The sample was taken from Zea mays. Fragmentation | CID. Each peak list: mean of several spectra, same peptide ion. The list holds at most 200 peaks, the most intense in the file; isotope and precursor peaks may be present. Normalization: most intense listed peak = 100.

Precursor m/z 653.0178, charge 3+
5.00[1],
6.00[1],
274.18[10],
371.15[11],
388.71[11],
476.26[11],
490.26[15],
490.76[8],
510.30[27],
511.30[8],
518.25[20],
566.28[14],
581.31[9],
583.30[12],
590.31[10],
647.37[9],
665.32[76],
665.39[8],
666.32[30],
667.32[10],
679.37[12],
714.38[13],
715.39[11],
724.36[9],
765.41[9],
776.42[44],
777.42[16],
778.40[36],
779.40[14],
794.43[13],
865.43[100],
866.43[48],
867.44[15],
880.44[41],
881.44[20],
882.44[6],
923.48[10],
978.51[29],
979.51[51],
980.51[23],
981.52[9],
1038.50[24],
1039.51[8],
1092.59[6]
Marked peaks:
y2: 274.18
y4: 518.25
y5: 665.32
y6: 778.40
y7: 865.43
y8: 978.51
y13^2+: 724.36
b5: 510.30
b8: 765.41
b9: 880.44
b10: 979.51
b10^2+: 490.26
b11: 1092.59
b12^2+: 590.31
b12-H2O^2+: 581.31
int. PGTD: 371.15
int. PGTDVI: 583.30
b10^2+ 13C: 490.76
b5 13C: 511.30
y5 13C: 666.32
y5 13C2: 667.32
y6 13C: 779.40
y7 13C: 866.43
y7 13C2: 867.44
b9 13C: 881.44
b9 13C2: 882.44
b10 13C: 980.51
b10 13C2: 981.52
Top hit: GQKPVPGTDVISLFEDVR
Match confidence: 99%
Also possible: none
Elemental formula: C87H141N23O28
Bond coverage: 9 of 17